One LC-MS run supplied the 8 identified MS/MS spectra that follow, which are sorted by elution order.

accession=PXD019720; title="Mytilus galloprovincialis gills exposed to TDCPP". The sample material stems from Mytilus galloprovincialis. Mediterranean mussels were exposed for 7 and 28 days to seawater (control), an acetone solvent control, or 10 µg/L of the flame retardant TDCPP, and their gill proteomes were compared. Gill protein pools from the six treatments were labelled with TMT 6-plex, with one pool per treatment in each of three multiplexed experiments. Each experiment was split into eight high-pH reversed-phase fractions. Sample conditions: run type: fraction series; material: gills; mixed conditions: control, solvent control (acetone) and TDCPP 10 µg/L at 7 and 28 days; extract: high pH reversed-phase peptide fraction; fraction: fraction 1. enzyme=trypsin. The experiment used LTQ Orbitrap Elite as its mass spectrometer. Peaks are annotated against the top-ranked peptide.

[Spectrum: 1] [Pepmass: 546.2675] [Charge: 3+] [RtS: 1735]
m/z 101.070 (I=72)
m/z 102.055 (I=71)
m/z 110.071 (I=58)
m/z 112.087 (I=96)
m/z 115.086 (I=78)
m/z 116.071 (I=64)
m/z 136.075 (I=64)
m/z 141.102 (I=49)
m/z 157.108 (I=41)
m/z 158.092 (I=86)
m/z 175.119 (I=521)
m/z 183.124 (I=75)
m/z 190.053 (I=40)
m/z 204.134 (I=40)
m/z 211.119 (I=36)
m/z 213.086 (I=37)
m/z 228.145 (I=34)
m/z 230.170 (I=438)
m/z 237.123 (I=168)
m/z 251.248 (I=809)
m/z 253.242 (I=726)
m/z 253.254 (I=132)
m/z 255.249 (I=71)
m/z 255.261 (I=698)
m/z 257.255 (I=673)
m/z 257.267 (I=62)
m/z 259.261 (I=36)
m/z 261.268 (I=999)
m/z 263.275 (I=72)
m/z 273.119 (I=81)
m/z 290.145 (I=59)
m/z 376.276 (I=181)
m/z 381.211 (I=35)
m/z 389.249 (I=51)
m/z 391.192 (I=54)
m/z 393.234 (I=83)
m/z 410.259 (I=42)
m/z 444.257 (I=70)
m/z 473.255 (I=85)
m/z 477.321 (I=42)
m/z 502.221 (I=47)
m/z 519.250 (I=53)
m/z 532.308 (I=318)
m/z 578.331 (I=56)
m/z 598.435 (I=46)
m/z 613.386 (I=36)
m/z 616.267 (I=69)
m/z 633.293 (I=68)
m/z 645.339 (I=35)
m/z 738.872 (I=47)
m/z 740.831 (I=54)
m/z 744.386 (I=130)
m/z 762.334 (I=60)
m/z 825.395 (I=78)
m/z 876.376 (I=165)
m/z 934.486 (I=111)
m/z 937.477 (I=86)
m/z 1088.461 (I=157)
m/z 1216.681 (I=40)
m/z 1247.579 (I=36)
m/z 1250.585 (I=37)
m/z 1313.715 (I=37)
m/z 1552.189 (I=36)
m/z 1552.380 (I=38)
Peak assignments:
imm(Q) 101.07
imm(E) 102.06
imm(R-NH3) 112.09
imm(Y) 136.08
y1-H2O 157.11
y1-NH3 158.09
y1 175.12
whole tag 230.17
y2-NH3 273.12
y2 290.15
b4++ 381.21
y3 391.19
b1 393.23
y4-NH3 502.22
y4 519.25
b2-NH3 532.31
y5-NH3 616.27
y5 633.29
b4-NH3 744.39
y6 762.33
y7 876.38
y9 1088.46
Matches:
1. [TMT6plex]-YRPDNENQTDR (99%)
Precursor error: +0.2 ppm
Bond coverage: 9 of 10
Measured neutral mass: 1635.781 Da
Order not fixed by the main ion series: P3-D4

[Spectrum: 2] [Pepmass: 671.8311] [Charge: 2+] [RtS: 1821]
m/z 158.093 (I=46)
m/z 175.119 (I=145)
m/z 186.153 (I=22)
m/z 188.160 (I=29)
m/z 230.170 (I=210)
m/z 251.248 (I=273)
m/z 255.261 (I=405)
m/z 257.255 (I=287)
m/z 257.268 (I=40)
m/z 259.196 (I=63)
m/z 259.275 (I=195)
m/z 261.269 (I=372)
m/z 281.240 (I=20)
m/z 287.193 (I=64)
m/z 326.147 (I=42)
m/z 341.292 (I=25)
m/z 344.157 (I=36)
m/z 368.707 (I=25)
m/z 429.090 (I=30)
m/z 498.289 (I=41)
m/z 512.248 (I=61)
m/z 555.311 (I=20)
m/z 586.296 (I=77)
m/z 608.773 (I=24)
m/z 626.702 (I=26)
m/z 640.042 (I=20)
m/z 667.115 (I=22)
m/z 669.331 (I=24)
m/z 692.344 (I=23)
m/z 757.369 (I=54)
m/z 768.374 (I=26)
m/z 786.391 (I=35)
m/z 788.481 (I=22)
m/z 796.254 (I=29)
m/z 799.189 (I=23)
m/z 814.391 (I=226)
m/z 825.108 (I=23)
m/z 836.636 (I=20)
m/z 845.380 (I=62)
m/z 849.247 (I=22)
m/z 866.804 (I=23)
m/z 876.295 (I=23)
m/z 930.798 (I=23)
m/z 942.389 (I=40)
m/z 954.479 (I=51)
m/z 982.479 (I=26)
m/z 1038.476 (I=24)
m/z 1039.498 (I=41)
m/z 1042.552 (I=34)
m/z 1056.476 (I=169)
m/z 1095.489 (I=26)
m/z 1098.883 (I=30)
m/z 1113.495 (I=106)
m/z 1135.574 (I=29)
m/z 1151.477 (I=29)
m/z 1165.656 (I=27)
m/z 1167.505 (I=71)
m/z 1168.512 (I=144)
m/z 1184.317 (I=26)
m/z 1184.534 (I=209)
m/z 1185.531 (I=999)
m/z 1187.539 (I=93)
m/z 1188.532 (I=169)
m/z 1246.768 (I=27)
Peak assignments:
y1-NH3 158.09
y1 175.12
whole tag 230.17
a1 259.20
b1 287.19
y3-NH3 344.16
b3 498.29
y5-NH3 512.25
b4 555.31
y6 586.30
b6 757.37
a7 786.39
b7 814.39
y9 845.38
y10-NH3 942.39
b9 982.48
b10 1039.50
y11 1056.48
Matches:
1. [TMT6plex]-GPNGDSGPAGER (99%)
Precursor error: +0.0 ppm
Bond coverage: 8 of 11
Measured neutral mass: 1341.648 Da
Order not fixed by the main ion series: P2-N3, D5-S6, P8-A9

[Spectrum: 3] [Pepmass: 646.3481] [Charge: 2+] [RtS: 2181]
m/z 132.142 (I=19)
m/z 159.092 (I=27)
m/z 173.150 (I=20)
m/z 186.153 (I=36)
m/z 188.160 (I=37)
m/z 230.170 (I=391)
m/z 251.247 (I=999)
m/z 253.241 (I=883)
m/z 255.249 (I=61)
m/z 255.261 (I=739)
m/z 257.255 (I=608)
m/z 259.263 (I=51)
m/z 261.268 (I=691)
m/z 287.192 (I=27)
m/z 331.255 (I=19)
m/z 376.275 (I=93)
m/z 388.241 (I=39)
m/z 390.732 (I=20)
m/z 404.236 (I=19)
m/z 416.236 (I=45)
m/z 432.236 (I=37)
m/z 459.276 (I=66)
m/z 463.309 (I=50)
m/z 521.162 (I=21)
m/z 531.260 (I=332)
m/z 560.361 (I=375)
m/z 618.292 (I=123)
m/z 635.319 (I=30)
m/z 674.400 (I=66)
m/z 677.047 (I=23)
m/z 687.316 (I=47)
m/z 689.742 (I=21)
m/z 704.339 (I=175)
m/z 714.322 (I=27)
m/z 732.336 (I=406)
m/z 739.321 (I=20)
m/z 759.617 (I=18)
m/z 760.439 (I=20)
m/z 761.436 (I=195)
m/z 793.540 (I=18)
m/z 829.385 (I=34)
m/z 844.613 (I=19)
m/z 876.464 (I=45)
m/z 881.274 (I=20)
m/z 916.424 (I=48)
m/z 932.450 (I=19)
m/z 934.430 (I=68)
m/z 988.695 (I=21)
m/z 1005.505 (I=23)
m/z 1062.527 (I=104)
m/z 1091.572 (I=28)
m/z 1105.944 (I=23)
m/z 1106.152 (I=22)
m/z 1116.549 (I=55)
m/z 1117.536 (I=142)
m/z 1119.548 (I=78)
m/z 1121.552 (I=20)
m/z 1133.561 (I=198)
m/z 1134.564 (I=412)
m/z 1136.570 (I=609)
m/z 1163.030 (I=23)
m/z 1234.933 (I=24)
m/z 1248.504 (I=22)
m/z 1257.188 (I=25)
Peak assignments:
whole tag 230.17
b1 287.19
y1 376.28
a2 388.24
b2 416.24
y2 463.31
b3 531.26
y3 560.36
b4 618.29
y4 674.40
a5 704.34
b5-H2O 714.32
b5 732.34
y5 761.44
b6 829.39
y6 876.46
b7 916.42
y7 1005.51
Matches:
1. [TMT6plex]-GEDSNPSK[TMT6plex] (99%)
Precursor error: -0.4 ppm
Bond coverage: 7 of 7
Measured neutral mass: 1290.682 Da
Order not fixed by the main ion series: none

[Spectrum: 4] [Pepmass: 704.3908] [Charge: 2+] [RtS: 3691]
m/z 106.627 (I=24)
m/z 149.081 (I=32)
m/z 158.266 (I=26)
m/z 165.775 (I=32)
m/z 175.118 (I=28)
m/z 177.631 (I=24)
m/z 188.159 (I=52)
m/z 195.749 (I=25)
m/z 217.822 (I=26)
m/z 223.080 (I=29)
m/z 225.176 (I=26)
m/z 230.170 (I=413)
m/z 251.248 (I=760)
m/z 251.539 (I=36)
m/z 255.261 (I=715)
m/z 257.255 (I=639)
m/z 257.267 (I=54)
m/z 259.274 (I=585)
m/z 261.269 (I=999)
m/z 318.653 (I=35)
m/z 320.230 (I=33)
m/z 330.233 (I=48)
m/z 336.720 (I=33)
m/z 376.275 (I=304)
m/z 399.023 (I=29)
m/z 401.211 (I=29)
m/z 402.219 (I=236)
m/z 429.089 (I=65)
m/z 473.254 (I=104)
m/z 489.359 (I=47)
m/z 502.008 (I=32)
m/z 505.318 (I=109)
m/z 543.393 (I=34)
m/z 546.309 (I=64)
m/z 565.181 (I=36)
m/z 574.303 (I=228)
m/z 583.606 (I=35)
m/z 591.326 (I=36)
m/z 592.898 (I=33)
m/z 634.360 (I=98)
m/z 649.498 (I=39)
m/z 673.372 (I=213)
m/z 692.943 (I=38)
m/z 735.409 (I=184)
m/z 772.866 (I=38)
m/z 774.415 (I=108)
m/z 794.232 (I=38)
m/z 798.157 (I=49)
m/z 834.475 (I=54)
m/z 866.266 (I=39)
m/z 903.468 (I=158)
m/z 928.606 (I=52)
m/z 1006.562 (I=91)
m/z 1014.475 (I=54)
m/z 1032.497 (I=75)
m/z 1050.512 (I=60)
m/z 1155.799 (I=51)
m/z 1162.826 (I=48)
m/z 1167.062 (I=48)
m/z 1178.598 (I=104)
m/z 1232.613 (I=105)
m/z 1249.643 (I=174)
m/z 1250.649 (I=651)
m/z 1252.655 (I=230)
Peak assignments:
whole tag 230.17
y1 376.28
b2 402.22
b3 473.25
y2 505.32
a4 546.31
b4 574.30
y3 634.36
b5 673.37
y4 735.41
b6 774.42
y5 834.48
b7 903.47
y7 1006.56
b8 1032.50
Matches:
1. [TMT6plex]-GDATVTEEK[TMT6plex] (99%)
Precursor error: +0.8 ppm
Bond coverage: 7 of 8
Measured neutral mass: 1406.767 Da
Order not fixed by the main ion series: G1-D2

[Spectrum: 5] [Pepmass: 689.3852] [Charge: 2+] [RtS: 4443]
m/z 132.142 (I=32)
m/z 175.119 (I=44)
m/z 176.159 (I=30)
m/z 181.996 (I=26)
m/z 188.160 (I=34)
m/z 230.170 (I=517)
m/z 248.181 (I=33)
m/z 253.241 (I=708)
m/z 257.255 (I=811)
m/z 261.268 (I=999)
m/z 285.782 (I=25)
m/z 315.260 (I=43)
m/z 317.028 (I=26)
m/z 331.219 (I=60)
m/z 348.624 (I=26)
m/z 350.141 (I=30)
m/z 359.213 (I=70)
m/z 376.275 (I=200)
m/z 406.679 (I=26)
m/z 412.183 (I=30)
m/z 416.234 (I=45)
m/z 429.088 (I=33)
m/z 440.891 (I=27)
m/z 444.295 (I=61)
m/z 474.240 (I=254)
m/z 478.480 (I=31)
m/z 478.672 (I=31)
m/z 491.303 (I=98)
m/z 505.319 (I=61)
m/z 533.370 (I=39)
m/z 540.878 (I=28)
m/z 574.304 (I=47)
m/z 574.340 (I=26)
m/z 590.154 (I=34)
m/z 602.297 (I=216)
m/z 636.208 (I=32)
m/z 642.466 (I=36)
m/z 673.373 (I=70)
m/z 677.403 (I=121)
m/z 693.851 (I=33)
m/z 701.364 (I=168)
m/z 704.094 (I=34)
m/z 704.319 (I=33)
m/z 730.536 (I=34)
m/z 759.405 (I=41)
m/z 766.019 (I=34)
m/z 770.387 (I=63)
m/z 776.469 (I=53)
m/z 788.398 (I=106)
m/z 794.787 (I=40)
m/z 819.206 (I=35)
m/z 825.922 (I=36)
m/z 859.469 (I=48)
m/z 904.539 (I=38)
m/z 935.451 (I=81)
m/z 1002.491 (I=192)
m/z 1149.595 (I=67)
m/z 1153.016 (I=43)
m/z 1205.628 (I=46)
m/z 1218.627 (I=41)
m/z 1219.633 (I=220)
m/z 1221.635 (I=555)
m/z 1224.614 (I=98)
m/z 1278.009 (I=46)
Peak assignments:
whole tag 230.17
a1 331.22
b1 359.21
y1 376.28
b2 474.24
y2 491.30
a3 574.30
b3 602.30
a4 673.37
y4 677.40
b4 701.36
b5-H2O 770.39
y5 776.47
b5 788.40
y6 904.54
b7 1002.49
Matches:
1. [TMT6plex]-EDQVSVDK[TMT6plex] (99%)
Precursor error: +0.4 ppm
Bond coverage: 7 of 7
Measured neutral mass: 1376.756 Da
Order not fixed by the main ion series: none

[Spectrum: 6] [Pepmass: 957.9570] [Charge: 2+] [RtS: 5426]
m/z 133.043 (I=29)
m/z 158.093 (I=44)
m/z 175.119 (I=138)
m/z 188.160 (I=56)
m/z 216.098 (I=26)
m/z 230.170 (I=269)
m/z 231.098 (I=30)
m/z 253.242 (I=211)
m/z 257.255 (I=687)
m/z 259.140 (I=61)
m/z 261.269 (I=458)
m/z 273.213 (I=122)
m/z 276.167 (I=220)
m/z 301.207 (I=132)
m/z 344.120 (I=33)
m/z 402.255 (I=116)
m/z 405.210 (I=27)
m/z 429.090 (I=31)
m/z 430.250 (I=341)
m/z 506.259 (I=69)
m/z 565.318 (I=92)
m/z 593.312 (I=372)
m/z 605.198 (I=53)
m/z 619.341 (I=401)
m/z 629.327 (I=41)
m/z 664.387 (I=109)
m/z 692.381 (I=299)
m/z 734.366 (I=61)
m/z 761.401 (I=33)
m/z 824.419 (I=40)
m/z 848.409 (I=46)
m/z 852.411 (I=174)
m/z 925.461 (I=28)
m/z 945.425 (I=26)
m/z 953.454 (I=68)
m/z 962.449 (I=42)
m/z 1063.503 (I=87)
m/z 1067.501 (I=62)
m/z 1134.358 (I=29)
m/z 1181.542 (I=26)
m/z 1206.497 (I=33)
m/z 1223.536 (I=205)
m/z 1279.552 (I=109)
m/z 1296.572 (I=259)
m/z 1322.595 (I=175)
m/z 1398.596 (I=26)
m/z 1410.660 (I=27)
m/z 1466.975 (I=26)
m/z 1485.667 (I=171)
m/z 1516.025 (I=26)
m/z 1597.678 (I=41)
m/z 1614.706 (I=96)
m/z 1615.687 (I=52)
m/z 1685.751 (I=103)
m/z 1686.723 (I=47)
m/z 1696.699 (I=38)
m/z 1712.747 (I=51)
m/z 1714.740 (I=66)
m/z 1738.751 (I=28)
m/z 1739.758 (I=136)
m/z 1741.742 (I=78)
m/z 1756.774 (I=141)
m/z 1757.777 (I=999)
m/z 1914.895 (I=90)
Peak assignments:
imm(C(cam)) 133.04
y1-NH3 158.09
y1 175.12
int TN 216.10
whole tag 230.17
int TE 231.10
y2-NH3 259.14
a1 273.21
y2 276.17
b1 301.21
int NND 344.12
a2 402.26
y3 405.21
b2 430.25
y4 506.26
a3 565.32
b3 593.31
y5 619.34
a4 664.39
b4 692.38
y6 734.37
a5 824.42
y7 848.41
b5 852.41
a6 925.46
y8-NH3 945.43
b6 953.45
y8 962.45
y9 1063.50
b7 1067.50
b8 1181.54
y10-NH3 1206.50
y10 1223.54
b9-NH3 1279.55
b9 1296.57
y11 1322.60
y12 1485.67
y13-NH3 1597.68
y13 1614.71
precursor 1914.90
Matches:
1. [TMT6plex]-AEYVC[Carbamidomethyl]TNNDITETR (99%)
Precursor error: +0.1 ppm
Bond coverage: 13 of 13
Measured neutral mass: 1913.899 Da
Order not fixed by the main ion series: none

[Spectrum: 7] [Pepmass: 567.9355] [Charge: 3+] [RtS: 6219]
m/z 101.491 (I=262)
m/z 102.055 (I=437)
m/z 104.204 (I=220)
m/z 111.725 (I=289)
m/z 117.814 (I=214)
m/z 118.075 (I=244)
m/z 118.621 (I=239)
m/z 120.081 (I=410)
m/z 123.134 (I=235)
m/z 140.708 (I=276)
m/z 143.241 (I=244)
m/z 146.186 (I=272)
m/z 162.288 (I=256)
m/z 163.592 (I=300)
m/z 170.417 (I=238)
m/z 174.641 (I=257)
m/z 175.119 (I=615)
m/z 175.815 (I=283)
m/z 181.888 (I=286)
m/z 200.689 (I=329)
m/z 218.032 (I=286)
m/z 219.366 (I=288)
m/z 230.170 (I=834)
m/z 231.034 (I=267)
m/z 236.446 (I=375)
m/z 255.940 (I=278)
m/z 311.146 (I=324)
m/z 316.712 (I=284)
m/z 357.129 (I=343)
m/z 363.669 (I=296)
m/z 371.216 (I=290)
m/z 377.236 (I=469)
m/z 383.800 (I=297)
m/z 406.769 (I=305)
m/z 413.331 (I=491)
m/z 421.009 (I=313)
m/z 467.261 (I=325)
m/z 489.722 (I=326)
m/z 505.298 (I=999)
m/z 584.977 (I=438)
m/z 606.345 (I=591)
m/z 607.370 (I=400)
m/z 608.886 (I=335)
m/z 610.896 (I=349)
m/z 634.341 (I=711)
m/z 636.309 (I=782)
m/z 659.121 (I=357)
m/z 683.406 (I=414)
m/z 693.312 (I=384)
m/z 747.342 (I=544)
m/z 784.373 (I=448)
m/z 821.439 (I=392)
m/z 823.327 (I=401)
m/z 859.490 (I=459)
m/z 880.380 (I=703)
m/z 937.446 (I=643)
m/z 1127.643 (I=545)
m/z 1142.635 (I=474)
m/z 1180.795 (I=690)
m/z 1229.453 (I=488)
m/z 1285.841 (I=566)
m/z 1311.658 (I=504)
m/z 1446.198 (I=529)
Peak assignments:
imm(E) 102.06
imm(F) 120.08
y1 175.12
whole tag 230.17
b1 377.24
b2 505.30
a3 606.35
b3 634.34
y5 636.31
y6-H2O 747.34
y7 880.38
b6 937.45
Matches:
1. [TMT6plex]-FQETSDEFENAR (99%)
Precursor error: +0.1 ppm
Bond coverage: 7 of 11
Measured neutral mass: 1700.785 Da
Order not fixed by the main ion series: T4-S5, F8-A11

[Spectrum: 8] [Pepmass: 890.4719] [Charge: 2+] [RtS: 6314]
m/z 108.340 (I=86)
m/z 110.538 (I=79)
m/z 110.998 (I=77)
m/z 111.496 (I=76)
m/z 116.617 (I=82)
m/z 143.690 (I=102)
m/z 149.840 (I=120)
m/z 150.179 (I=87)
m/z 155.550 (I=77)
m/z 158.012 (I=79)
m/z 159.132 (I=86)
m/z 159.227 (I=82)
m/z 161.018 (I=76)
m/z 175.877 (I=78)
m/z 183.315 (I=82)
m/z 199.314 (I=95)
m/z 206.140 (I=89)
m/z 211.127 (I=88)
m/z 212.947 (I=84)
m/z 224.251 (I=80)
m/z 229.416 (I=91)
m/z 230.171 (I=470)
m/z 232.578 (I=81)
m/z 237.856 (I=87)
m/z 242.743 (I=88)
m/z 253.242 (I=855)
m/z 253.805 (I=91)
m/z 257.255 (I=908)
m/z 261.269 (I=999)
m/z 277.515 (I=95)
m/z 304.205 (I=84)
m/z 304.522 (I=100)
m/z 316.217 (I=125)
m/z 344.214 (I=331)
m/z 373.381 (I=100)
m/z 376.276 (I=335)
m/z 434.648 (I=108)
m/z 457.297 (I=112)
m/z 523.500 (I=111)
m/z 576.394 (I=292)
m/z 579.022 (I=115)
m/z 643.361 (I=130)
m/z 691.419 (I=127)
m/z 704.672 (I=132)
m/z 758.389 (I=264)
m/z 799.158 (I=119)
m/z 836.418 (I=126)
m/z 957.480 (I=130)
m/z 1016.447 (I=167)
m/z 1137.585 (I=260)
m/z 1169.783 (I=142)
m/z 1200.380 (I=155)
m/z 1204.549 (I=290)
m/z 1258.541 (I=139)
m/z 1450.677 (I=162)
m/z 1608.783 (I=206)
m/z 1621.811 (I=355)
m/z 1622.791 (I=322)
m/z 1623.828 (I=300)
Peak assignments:
whole tag 230.17
a1 316.22
b1 344.21
y1 376.28
b2 457.30
y3 576.39
b4 643.36
y4 691.42
b5 758.39
y8 1137.59
b9 1204.55
Matches:
1. [TMT6plex]-NLADDTTEDSLK[TMT6plex] (99%)
Precursor error: -0.6 ppm
Bond coverage: 7 of 11
Measured neutral mass: 1778.929 Da
Order not fixed by the main ion series: A3-D4, T6-E8, S10-L11